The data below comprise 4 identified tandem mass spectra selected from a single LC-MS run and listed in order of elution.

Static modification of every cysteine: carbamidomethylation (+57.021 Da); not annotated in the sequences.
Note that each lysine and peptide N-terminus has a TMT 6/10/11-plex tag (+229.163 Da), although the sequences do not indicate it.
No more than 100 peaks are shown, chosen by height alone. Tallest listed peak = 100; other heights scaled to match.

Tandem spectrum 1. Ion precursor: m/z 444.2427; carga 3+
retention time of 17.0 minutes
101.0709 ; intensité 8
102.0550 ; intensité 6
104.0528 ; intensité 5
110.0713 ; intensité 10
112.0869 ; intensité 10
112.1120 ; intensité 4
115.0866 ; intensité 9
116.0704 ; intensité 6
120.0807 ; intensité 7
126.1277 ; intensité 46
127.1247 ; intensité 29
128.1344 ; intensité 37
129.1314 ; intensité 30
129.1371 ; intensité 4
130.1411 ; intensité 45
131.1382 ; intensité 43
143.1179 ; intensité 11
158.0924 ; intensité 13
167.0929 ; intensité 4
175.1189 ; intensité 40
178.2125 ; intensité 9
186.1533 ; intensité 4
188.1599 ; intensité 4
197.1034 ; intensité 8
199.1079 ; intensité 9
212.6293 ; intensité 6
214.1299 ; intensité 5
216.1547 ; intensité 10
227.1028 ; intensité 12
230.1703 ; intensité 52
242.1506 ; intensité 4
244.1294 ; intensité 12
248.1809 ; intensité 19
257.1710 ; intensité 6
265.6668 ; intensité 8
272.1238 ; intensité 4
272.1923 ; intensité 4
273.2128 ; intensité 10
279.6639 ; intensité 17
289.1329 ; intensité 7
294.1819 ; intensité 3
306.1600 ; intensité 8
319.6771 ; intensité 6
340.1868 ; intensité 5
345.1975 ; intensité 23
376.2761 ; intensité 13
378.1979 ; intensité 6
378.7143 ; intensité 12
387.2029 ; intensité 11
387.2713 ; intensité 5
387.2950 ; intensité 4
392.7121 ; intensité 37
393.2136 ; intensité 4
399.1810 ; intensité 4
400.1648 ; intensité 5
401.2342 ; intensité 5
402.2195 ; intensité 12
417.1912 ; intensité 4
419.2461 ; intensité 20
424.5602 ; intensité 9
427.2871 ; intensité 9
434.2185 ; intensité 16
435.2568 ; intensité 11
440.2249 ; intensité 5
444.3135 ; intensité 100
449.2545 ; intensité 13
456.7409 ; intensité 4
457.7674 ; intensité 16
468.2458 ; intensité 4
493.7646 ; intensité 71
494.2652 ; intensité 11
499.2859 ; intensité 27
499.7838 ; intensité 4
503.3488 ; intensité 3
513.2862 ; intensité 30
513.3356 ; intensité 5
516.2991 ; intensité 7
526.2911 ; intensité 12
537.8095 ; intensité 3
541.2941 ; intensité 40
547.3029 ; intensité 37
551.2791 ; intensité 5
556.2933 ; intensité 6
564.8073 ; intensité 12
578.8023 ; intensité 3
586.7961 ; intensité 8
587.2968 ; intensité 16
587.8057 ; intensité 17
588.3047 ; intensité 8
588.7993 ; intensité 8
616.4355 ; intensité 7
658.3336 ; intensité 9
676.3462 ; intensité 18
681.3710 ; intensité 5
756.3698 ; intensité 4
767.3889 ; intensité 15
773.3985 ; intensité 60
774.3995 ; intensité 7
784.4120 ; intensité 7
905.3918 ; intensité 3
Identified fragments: immonium Q = 101.0709; immonium E = 102.0550; immonium M = 104.0528; immonium R-17 = 112.0869; reporter = 126.1277; reporter = 127.1247; reporter = 128.1344; reporter = 129.1314; reporter = 129.1371; reporter = 130.1411; reporter = 131.1382; y1-17 = 158.0924; y1 = 175.1189; int(PE-28) = 199.1079; int(GR) = 214.1299; int(PE) = 227.1028; tag ion = 230.1703; int(IQ) = 242.1506; b3^2 = 279.6639; y2-17 = 289.1329; y2 = 306.1600; b4-17^2 = 319.6771; int(PEI) = 340.1868; b1 = 345.1975; y6-18^2 = 378.1979; y6^2 = 387.2029; b5^2 = 392.7121; b5^2 iso1 = 393.2136; b2 = 402.2195; y3-17 = 417.1912; y3 = 434.2185; int(GRPE) = 440.2249; b6^2 = 449.2545; y7-17^2 = 456.7409; int(PEIQ) = 468.2458; y8^2 = 493.7646; y8^2 iso1 = 494.2652; b7^2 = 513.2862; b3-17 = 541.2941; y4 = 547.3029; b8^2 = 578.8023; y5-18 = 658.3336; y5 = 676.3462; y6-17 = 756.3698; b5-17 = 767.3889; y6 = 773.3985; y6 iso1 = 774.3995; b5 = 784.4120
Suggested sequence: DGRPEIQMR
How sure: secure
Monoisotopic mass: 1329.7026 Da
Share of listed intensity explained: 63%
Backbone bonds with an ion: 8 of 8
Organism: Felis catus

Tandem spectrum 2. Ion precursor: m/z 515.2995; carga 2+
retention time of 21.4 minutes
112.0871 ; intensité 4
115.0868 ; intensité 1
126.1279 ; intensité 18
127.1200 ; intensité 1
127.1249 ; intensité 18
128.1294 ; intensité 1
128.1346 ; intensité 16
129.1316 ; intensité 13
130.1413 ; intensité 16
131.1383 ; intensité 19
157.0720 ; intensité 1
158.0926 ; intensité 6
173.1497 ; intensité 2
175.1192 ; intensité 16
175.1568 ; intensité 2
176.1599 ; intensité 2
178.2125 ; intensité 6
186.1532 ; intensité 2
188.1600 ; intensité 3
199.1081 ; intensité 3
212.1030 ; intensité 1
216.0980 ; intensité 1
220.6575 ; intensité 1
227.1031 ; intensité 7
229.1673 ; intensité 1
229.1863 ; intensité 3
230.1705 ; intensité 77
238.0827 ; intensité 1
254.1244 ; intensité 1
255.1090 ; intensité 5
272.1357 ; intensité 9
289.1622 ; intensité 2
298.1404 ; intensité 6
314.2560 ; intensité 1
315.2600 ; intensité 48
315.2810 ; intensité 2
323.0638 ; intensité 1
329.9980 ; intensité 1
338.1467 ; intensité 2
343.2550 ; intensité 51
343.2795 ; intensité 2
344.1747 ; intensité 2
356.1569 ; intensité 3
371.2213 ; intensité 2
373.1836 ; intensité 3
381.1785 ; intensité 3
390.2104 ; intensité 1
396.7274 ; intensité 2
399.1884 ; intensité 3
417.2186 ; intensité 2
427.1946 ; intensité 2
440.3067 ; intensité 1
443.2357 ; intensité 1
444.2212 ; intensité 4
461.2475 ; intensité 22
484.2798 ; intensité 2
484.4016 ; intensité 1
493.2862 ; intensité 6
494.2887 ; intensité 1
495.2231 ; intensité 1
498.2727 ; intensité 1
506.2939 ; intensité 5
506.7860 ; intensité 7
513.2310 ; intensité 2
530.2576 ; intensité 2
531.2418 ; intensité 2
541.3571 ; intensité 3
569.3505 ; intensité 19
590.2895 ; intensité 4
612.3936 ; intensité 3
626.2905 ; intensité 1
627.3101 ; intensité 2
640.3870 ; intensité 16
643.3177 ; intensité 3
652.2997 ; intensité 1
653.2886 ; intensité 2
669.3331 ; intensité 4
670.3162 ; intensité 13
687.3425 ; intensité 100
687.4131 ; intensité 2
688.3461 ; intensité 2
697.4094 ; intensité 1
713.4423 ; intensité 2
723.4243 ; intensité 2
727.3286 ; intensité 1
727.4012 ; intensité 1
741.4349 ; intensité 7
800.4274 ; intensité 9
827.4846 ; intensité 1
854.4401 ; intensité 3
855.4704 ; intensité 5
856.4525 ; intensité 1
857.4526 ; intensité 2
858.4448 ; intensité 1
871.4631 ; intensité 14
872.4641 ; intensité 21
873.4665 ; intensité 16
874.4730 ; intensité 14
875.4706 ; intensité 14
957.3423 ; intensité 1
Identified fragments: immonium R-17 = 112.0871; reporter = 126.1279; reporter = 127.1200; reporter = 127.1249; reporter = 128.1294; reporter = 128.1346; reporter = 129.1316; reporter = 130.1413; reporter = 131.1383; y1-17 = 158.0926; y1 = 175.1192; int(PE-28) = 199.1081; int(TN) = 216.0980; int(PE) = 227.1031; tag ion = 230.1705; y2-17 = 272.1357; y2 = 289.1622; int(PEA) = 298.1404; a1 = 315.2600; b1 = 343.2550; y6^2 = 344.1747; y3-17 = 373.1836; y3 = 390.2104; int(PEAT) = 399.1884; b2 = 440.3067; y4-18 = 443.2357; y4-17 = 444.2212; y4 = 461.2475; precursor-18^2 = 506.2939; precursor-17^2 = 506.7860; int(PEATN) = 513.2310; a3 = 541.3571; b3 = 569.3505; y5 = 590.2895; a4 = 612.3936; b4 = 640.3870; y6-18 = 669.3331; y6-17 = 670.3162; y6 = 687.3425; y6 iso1 = 688.3461; a5 = 713.4423; b5-18 = 723.4243; b5 = 741.4349; a6 = 827.4846; b6 = 855.4704
Suggested sequence: IPEATNR
How sure: secure
Monoisotopic mass: 1028.5817 Da
Share of listed intensity explained: 76%
Backbone bonds with an ion: 6 of 6
Organism: Felis catus

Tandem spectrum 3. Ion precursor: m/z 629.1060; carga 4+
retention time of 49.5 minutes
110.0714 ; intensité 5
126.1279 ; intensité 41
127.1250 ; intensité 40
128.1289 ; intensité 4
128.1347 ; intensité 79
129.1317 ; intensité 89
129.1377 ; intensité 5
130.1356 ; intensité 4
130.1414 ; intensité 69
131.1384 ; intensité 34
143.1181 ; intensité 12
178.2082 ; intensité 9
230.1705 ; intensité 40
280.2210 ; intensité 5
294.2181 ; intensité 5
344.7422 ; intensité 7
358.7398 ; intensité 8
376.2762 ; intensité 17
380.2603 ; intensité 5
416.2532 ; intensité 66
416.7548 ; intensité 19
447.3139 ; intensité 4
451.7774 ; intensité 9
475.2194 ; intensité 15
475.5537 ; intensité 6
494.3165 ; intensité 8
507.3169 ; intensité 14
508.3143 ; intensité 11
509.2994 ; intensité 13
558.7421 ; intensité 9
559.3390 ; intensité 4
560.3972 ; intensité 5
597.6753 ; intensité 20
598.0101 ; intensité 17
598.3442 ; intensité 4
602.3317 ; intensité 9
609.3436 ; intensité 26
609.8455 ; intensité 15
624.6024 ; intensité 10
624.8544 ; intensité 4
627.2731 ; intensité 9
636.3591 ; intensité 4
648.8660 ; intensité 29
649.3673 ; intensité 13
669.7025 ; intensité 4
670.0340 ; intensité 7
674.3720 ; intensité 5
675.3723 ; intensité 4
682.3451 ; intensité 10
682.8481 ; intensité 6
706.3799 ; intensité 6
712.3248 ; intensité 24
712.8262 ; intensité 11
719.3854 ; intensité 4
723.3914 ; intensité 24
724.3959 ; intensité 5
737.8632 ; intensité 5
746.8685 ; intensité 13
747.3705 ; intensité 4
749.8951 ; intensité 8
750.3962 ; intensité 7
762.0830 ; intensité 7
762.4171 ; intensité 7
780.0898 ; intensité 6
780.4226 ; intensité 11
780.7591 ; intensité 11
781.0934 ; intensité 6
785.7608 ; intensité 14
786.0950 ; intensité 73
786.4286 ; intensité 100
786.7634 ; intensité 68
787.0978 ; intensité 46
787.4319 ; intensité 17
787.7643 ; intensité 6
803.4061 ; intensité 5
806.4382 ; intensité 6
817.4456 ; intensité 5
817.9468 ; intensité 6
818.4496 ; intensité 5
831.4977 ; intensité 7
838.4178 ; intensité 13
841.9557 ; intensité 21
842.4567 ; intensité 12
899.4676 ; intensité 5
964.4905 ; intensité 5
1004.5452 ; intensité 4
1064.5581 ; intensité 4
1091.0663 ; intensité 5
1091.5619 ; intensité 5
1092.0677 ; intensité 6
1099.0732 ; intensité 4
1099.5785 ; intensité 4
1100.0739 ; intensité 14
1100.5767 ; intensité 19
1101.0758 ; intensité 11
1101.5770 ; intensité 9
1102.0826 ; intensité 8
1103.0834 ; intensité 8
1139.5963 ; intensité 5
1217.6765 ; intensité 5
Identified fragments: reporter = 126.1279; reporter = 127.1250; reporter = 128.1289; reporter = 128.1347; reporter = 129.1317; reporter = 129.1377; reporter = 130.1356; reporter = 130.1414; reporter = 131.1384; tag ion = 230.1705; b1^2 = 294.2181; b2^2 = 358.7398; y1 = 376.2762; b3^2 = 416.2532; b3^2 iso1 = 416.7548; y2 = 507.3169; b9^3 = 559.3390; b10^3 = 597.6753; b10^3 iso1 = 598.0101; b10^3 iso2 = 598.3442; b7^2 = 609.3436; b7^2 iso1 = 609.8455; precursor-18^4 = 624.6024; precursor-17^4 = 624.8544; y3 = 636.3591; y7^2 = 648.8660; y7^2 iso1 = 649.3673; b12^3 = 669.7025; b12^3 iso1 = 670.0340; y8^2 = 706.3799; y4 = 723.3914; y4 iso1 = 724.3959; y9^2 = 749.8951; y9^2 iso1 = 750.3962; y10^2 = 806.4382; b3 = 831.4977; y5 = 838.4178; y11^2 = 841.9557; y11^2 iso1 = 842.4567; y12^2 = 899.4676; b7 = 1217.6765
Suggested sequence: KEDALSDTKDSEMK
How sure: secure
Monoisotopic mass: 2512.3866 Da
Share of listed intensity explained: 53%
Backbone bonds with an ion: 12 of 13
Organism: Felis catus

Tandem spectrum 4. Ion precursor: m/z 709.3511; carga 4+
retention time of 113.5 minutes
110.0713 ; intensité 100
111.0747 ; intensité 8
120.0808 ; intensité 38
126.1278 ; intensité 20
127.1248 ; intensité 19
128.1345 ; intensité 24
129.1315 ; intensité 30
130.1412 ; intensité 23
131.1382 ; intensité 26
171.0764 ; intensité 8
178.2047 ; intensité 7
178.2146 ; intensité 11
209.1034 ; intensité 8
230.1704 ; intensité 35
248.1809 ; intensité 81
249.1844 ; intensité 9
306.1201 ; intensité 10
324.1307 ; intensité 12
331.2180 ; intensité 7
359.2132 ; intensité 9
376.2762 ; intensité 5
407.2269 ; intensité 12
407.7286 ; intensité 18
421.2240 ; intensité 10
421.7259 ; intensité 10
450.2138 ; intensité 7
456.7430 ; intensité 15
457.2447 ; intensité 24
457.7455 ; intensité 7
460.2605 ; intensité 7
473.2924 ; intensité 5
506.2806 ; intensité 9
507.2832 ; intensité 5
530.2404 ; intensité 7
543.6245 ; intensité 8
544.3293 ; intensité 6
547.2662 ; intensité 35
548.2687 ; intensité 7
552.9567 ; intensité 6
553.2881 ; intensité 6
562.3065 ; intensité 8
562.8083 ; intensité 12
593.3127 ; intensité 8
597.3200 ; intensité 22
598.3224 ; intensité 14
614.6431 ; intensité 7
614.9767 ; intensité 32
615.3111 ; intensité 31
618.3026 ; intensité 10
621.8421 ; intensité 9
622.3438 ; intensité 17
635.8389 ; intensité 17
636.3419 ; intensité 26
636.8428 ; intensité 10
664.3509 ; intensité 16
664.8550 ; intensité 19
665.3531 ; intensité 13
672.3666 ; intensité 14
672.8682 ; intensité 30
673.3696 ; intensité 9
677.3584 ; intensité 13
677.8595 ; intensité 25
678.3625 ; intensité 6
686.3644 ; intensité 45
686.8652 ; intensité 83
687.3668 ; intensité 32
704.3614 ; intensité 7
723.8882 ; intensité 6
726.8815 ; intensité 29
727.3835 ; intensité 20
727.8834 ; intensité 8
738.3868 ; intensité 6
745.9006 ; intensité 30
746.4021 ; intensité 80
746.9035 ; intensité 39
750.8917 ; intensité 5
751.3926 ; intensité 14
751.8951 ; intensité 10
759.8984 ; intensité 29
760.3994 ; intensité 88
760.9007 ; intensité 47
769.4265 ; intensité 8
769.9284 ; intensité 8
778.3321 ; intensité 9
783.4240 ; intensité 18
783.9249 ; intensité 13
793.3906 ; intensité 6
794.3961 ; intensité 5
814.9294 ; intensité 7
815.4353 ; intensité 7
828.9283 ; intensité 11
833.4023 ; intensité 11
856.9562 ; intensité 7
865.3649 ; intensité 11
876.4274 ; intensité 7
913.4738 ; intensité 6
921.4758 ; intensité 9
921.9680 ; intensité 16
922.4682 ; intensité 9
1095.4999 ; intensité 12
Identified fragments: immonium F = 120.0808; reporter = 126.1278; reporter = 127.1248; reporter = 128.1345; reporter = 129.1315; reporter = 130.1412; reporter = 131.1382; tag ion = 230.1704; y4 = 450.2138; y5-17 = 530.2404; b3 = 544.3293; y5 = 547.2662; y5 iso1 = 548.2687; y6 = 618.3026; b4 = 704.3614; b8^2 = 726.8815; b8^2 iso1 = 727.3835; b8^2 iso2 = 727.8834; y7 = 778.3321; b9^2 = 783.4240; b9^2 iso1 = 783.9249; b5 = 833.4023; b10^2 = 856.9562; y8 = 865.3649; b11^2 = 921.4758; b7 = 1095.4999
Suggested sequence: INSCEFDKIFEQSCAPGSMR
How sure: secure
Monoisotopic mass: 2833.3603 Da
Share of listed intensity explained: 24%
Backbone bonds with an ion: 13 of 19
Organism: Felis catus

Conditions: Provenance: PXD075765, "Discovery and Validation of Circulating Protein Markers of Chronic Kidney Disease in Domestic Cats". The sample is from Felis catus. Automated serum protein digestion on a liquid handler; nano RP-LC (C18, 50 cm, 180 min) on Orbitrap Fusion Lumos, positive DDA with HCD; cohort 2 used Vanquish Neo and FAIMS Pro (CV -45/-60/-75 V). Digestion: trypsin. Spectrometer: Orbitrap Fusion Lumos.